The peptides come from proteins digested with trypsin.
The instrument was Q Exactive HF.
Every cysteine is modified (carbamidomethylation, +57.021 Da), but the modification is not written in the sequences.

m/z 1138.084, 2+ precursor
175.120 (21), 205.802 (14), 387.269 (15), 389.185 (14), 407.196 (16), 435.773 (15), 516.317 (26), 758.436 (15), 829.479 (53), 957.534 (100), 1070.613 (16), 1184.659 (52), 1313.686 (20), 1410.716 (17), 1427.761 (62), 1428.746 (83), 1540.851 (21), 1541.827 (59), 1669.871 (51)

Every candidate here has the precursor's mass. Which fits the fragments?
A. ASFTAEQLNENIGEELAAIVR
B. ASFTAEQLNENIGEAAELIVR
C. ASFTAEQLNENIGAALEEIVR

Option C, ASFTAEQLNENIGAALEEIVR.

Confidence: 99%
Annotation: 175.120 is y1, 387.269 is y3, 389.185 is b4-H2O, 407.196 is b4, 516.317 is y4, 758.436 is y6, 829.479 is y7, 957.534 is y9, 1070.613 is y10, 1184.659 is y11, 1313.686 is y12, 1410.716 is y13-NH3, 1427.761 is y13, 1540.851 is y14